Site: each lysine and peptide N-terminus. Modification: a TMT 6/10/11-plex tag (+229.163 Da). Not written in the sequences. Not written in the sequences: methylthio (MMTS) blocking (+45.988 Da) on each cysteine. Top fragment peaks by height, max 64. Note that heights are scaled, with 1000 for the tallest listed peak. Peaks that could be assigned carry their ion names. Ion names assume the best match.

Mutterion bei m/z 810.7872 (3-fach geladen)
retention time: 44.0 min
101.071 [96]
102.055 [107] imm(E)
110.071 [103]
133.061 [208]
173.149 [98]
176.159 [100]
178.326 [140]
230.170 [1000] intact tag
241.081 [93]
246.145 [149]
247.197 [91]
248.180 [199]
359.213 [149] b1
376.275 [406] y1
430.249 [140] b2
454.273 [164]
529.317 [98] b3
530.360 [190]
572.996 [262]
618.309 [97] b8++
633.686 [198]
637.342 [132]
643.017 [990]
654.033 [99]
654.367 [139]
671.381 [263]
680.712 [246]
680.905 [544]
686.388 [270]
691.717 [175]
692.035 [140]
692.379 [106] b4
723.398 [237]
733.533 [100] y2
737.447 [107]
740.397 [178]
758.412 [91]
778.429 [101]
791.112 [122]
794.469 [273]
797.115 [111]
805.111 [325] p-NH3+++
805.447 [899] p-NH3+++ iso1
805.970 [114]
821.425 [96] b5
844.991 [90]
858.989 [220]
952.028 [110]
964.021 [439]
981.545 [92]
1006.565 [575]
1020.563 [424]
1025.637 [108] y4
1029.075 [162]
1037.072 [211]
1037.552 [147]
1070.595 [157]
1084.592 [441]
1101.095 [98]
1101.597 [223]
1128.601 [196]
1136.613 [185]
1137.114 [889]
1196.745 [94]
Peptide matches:
1. EAVYEREEAVYEKK (good)
PTMs: only the fixed ones; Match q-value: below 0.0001; From protein: Titin (Ttn, A2ASS6); Taxon: Mus musculus; Precursor neutral mass: 2429.340 Da; Order not fixed by the main ion series: R6-E8, A9-V10, Y11-E12

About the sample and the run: The sample was prepared from Mus musculus. Peptides were produced with trypsin as the protease. The experiment used Orbitrap Fusion Lumos as its mass spectrometer.